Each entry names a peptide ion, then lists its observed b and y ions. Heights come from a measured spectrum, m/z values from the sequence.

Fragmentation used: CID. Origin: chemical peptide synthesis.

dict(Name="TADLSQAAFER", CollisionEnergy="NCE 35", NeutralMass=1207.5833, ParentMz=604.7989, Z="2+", peaks=[(808.395, 999, "y7"), (451.230, 671, "y3"), (522.267, 584, "y4"), (593.304, 577, "y5"), (721.363, 475, "y6"), (1036.506, 442, "y9"), (288.119, 367, "b3"), (758.368, 320, "b8"), (687.331, 243, "b7"), (401.203, 215, "b4"), (304.162, 207, "y2"), (921.479, 187, "y8"), (488.235, 170, "b5"), (905.436, 151, "b9"), (518.757, 138, "y9^2"), (616.294, 124, "b6"), (1034.479, 101, "b10"), (554.275, 28, "y10^2"), (173.092, 26, "b2"), (404.701, 25, "y7^2"), (175.119, 19, "y1"), (1107.543, 5, "y10"), (461.243, 4, "y8^2")])

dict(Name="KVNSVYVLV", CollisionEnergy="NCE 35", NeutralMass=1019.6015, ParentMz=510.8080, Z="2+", peaks=[(452.269, 999, "b8^2"), (790.446, 438, "b7"), (903.530, 377, "b8"), (493.302, 186, "y4"), (231.170, 131, "y2"), (395.727, 126, "b7^2"), (429.246, 110, "b4"), (528.314, 105, "b5"), (691.377, 63, "b6"), (330.239, 23, "y3"), (215.126, 12, "b4^2"), (342.214, 10, "b3"), (793.445, 6, "y7"), (679.403, 5, "y6"), (892.514, 4, "y8"), (592.370, 4, "y5"), (346.192, 3, "b6^2"), (228.171, 3, "b2")])

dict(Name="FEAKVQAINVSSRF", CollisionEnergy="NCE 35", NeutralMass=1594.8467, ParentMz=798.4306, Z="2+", peaks=[(1021.543, 999, "y9"), (660.375, 733, "y12^2"), (715.891, 662, "b13^2"), (1120.611, 558, "y10"), (709.363, 460, "y6"), (893.484, 376, "y8"), (724.896, 290, "y13^2"), (822.447, 288, "y7"), (575.319, 264, "b5"), (624.857, 220, "y11^2"), (496.251, 218, "y4"), (774.414, 213, "b7"), (595.320, 196, "y5"), (887.499, 181, "b8"), (703.377, 160, "b6"), (594.325, 142, "b11^2"), (409.219, 114, "y3"), (476.250, 92, "b4"), (1187.642, 89, "b11"), (277.118, 80, "b2"), (1100.610, 65, "b10"), (348.155, 63, "b3"), (511.275, 55, "y9^2"), (1319.743, 51, "y12"), (1001.541, 48, "b9"), (447.246, 29, "y8^2"), (1274.674, 23, "b12"), (560.809, 22, "y10^2"), (444.253, 22, "b8^2"), (322.187, 21, "y2"), (411.727, 15, "y7^2"), (1248.706, 14, "y11"), (501.274, 10, "b9^2")])

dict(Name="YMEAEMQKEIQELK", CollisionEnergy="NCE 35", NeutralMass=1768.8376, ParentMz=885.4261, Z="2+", peaks=[(673.853, 999, "y11^2"), (1146.619, 991, "y9"), (738.374, 882, "y12^2"), (759.425, 849, "y6"), (1253.554, 643, "b10"), (1275.661, 597, "y10"), (630.382, 587, "y5"), (755.274, 521, "b6"), (755.831, 521, "b12^2"), (1015.578, 489, "y8"), (1140.470, 484, "b9"), (1510.655, 480, "b12"), (1346.698, 405, "y11"), (803.894, 358, "y13^2"), (1381.613, 271, "b11"), (517.298, 249, "y4"), (1623.739, 234, "b13"), (624.233, 228, "b5"), (1475.741, 220, "y12"), (424.154, 185, "b3"), (389.239, 175, "y3"), (691.310, 157, "b11^2"), (260.197, 143, "y2"), (495.191, 130, "b4"), (295.111, 123, "b2"), (1011.427, 119, "b8"), (812.373, 118, "b13^2"), (638.334, 96, "y10^2"), (1606.781, 84, "y13"), (627.281, 76, "b10^2"), (573.813, 62, "y9^2"), (887.520, 55, "y7"), (508.293, 30, "y8^2"), (444.263, 15, "y7^2")])

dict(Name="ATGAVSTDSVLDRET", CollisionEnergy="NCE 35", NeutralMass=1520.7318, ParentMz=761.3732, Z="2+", peaks=[(1122.527, 999, "y10"), (1035.495, 537, "y9"), (633.320, 454, "y5"), (934.448, 373, "y8"), (701.844, 357, "b14^2"), (819.421, 304, "y7"), (520.236, 302, "y4"), (1221.596, 274, "y11"), (675.331, 182, "y13^2"), (400.219, 176, "b5"), (703.326, 146, "b8"), (405.209, 131, "y3"), (611.302, 131, "y11^2"), (732.389, 116, "y6"), (301.151, 107, "b4"), (1002.510, 105, "b11"), (889.426, 101, "b10"), (725.855, 94, "y14^2"), (1117.537, 82, "b12"), (487.251, 66, "b6"), (637.323, 66, "b13^2"), (646.820, 49, "y12^2"), (1273.638, 49, "b13"), (588.299, 47, "b7"), (1349.654, 46, "y13"), (790.358, 32, "b9"), (561.767, 29, "y10^2"), (230.114, 20, "b3"), (1292.633, 15, "y12"), (249.108, 7, "y2"), (410.214, 5, "y7^2"), (518.251, 4, "y9^2"), (1402.681, 2, "b14")])

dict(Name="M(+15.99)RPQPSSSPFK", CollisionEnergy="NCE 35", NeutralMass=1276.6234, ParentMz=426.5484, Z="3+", peaks=[(375.195, 999, "y7^2"), (529.255, 665, "b4"), (265.131, 500, "b4^2"), (357.174, 425, "b6^2"), (749.383, 389, "y7"), (565.298, 334, "y5"), (566.266, 151, "b10^2"), (391.234, 135, "y3"), (487.751, 120, "y9^2"), (478.266, 101, "y4"), (313.658, 99, "b5^2"), (652.330, 91, "y6"), (304.144, 87, "b2"), (713.340, 52, "b6"), (401.197, 50, "b3"), (400.690, 30, "b7^2"), (492.732, 30, "b9^2"), (147.113, 22, "y1"), (444.206, 22, "b8^2"), (201.102, 19, "b3^2"), (283.153, 19, "y5^2"), (439.224, 16, "y8^2"), (294.181, 13, "y2"), (239.637, 7, "y4^2"), (196.121, 7, "y3^2"), (626.308, 5, "b5"), (800.372, 2, "b7"), (877.441, 2, "y8"), (887.404, 1, "b8"), (984.457, 1, "b9")])

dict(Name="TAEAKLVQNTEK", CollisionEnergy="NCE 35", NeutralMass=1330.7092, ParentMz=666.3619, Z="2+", peaks=[(831.457, 999, "y7"), (718.373, 641, "y6"), (619.305, 519, "y5"), (515.798, 484, "y9^2"), (614.351, 433, "b6"), (959.552, 338, "y8"), (713.419, 334, "b7"), (1030.589, 306, "y9"), (491.246, 245, "y4"), (1185.611, 220, "b11"), (615.838, 215, "y11^2"), (580.320, 212, "y10^2"), (841.478, 187, "b8"), (373.172, 169, "b4"), (501.267, 128, "b5"), (302.135, 126, "b3"), (1159.632, 112, "y10"), (955.521, 109, "b9"), (480.280, 107, "y8^2"), (377.203, 96, "y3"), (593.309, 93, "b11^2"), (1056.568, 90, "b10"), (528.788, 72, "b10^2"), (276.155, 59, "y2"), (421.243, 22, "b8^2"), (416.232, 18, "y7^2"), (357.213, 15, "b7^2"), (1230.669, 1, "y11")])

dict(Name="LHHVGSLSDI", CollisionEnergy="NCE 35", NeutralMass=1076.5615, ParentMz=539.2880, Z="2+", peaks=[(473.741, 999, "b9^2"), (482.746, 109, "y9^2"), (744.415, 107, "b7"), (416.227, 92, "b8^2"), (831.447, 86, "b8"), (487.278, 84, "b4"), (247.129, 76, "y2"), (946.474, 63, "b9"), (334.161, 53, "y3"), (827.426, 50, "y8"), (372.711, 49, "b7^2"), (388.209, 46, "b3"), (251.150, 46, "b2"), (631.331, 42, "b6"), (591.298, 39, "y6"), (447.245, 34, "y4"), (690.367, 31, "y7"), (316.169, 14, "b6^2"), (964.485, 14, "y9"), (544.299, 9, "b5"), (414.217, 3, "y8^2"), (534.277, 1, "y5"), (272.653, 1, "b5^2")])

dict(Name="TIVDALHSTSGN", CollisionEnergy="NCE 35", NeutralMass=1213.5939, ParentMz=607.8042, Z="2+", peaks=[(1000.469, 999, "y10"), (938.494, 590, "b9"), (500.271, 464, "b5"), (500.738, 464, "y10^2"), (901.401, 409, "y9"), (715.337, 348, "y7"), (1025.526, 326, "b10"), (541.777, 294, "b11^2"), (215.139, 287, "b2"), (1082.548, 280, "b11"), (837.446, 232, "b8"), (277.114, 223, "y3"), (513.267, 208, "b10^2"), (786.374, 207, "y8"), (314.207, 185, "b3"), (750.414, 155, "b7"), (465.194, 133, "y5"), (429.234, 116, "b4"), (557.280, 96, "y11^2"), (378.162, 66, "y4"), (419.227, 52, "b8^2"), (451.204, 47, "y9^2"), (190.082, 46, "y2"), (602.253, 44, "y6"), (358.172, 42, "y7^2"), (613.356, 36, "b6"), (1113.553, 8, "y11")])

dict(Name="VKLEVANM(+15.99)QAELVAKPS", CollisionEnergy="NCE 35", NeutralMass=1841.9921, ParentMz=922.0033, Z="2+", peaks=[(1441.772, 999, "b13"), (1512.809, 842, "b14"), (869.482, 804, "b16^2"), (1342.703, 448, "b12"), (820.956, 406, "b15^2"), (756.908, 370, "b14^2"), (1274.641, 348, "y12"), (671.855, 293, "b12^2"), (1229.620, 293, "b11"), (640.403, 271, "b6"), (1203.604, 265, "y11"), (721.390, 220, "b13^2"), (402.235, 199, "y4"), (1373.709, 190, "y13"), (331.198, 176, "y3"), (470.297, 174, "b4"), (743.430, 170, "y7"), (569.366, 157, "b5"), (614.387, 154, "y6"), (1100.577, 146, "b10"), (501.303, 136, "y5"), (1640.904, 125, "b15"), (1615.836, 112, "y15"), (814.467, 104, "y8"), (901.481, 103, "b8"), (1502.752, 95, "y14"), (1029.540, 89, "b9"), (808.422, 89, "y15^2"), (1089.561, 84, "y10"), (942.525, 78, "y9"), (754.446, 76, "b7"), (872.469, 66, "y16^2"), (615.313, 61, "b11^2"), (341.255, 36, "b3"), (687.358, 22, "y13^2"), (550.792, 15, "b10^2"), (515.273, 12, "b9^2"), (451.244, 9, "b8^2"), (751.880, 9, "y14^2"), (602.306, 5, "y11^2"), (545.284, 5, "y10^2"), (407.737, 4, "y8^2")])

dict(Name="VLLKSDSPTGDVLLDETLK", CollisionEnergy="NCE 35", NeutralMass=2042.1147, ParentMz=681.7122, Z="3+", peaks=[(663.369, 999, "b13^2"), (605.314, 618, "y5"), (606.827, 586, "b12^2"), (831.482, 558, "y7"), (718.398, 547, "y6"), (719.911, 499, "b14^2"), (892.470, 241, "b17^2"), (602.327, 238, "y11^2"), (915.988, 216, "y17^2"), (949.012, 208, "b18^2"), (490.287, 203, "y4"), (557.293, 189, "b11^2"), (930.551, 181, "y8"), (777.425, 169, "b15^2"), (541.371, 122, "b5"), (743.430, 95, "b7"), (859.446, 94, "y16^2"), (454.339, 89, "b4"), (416.245, 84, "y7^2"), (1102.599, 81, "y10"), (465.779, 78, "y8^2"), (1113.579, 71, "b11"), (523.292, 62, "y9^2"), (471.269, 60, "b9^2"), (694.369, 58, "y13^2"), (326.244, 57, "b3"), (795.399, 57, "y15^2"), (840.483, 50, "b8"), (372.219, 46, "b7^2"), (941.530, 41, "b9"), (1045.578, 40, "y9"), (1212.647, 39, "b12"), (213.160, 38, "b2"), (303.161, 32, "y5^2"), (361.245, 30, "y3"), (260.197, 19, "y2"), (998.552, 12, "b10"), (1203.647, 12, "y11"), (271.189, 7, "b5^2"), (1325.731, 4, "b13"), (1502.758, 3, "y14"), (1387.731, 2, "y13")])

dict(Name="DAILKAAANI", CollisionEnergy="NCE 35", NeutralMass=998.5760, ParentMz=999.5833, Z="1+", peaks=[(754.446, 999, "b8"), (683.409, 919, "b7"), (612.372, 699, "b6"), (868.489, 458, "b9"), (884.556, 326, "y9"), (587.351, 306, "y6"), (700.435, 270, "y7"), (413.239, 261, "b4"), (300.155, 156, "b3"), (541.334, 154, "b5"), (813.519, 77, "y8"), (459.256, 6, "y5"), (388.219, 4, "y4"), (317.182, 3, "y3")])